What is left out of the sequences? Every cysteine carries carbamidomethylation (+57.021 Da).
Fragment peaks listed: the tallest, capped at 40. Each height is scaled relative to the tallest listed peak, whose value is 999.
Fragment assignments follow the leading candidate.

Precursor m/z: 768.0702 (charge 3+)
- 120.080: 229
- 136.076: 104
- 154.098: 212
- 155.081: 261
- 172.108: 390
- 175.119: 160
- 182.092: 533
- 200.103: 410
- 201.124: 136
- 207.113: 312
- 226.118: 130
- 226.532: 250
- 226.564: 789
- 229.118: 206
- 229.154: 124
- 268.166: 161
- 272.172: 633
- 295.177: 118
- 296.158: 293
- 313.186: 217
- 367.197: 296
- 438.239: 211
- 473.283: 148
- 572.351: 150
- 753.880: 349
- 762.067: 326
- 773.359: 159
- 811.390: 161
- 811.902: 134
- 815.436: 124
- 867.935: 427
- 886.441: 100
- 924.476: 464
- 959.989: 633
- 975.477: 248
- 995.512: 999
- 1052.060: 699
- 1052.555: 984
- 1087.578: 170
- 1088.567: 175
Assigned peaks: {"y1 +R": 175.119, "y4 +LQG": 473.283, "y5 +V": 572.351, "y7 +N[Deamidated]Q": 815.436, "y8 +C": 975.477, "y12^2": 753.880, "y13^2 +D": 811.390, "y14^2 +I": 867.935, "y15^2 +L": 924.476, "y16^2 +A": 959.989, "y17^2 +A": 995.512, "y18^2 +I": 1052.060, "y19^2 +A": 1087.578, "b2 +QA": 200.103, "b3 +I": 313.186, "b2-18": 182.092, "b3-18": 295.177, "b3-17": 296.158, "b4-17": 367.197, "b5-17": 438.239, "a2": 172.108, "precursor-18^3": 762.067, "internal-ID-28": 201.124, "internal-ID": 229.118, "Imm-F": 120.080, "y18^2 isotope": 1052.555}
Match: QAIAALIDRDFICN[Deamidated]QVLQGR 0.55; or QAIAALIDRDFICNQ[Deamidated]VLQGR 0.45
The peaks do not settle the modification site.
Taxon: Fervidobacterium changbaicum

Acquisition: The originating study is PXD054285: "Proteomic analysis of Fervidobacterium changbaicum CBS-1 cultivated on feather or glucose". The sample analysed here came from Fervidobacterium changbaicum. Sample conditions: strain: CBS-1; genome: CP026721. The peptides come from proteins digested with trypsin. The data come from Orbitrap Exploris 480.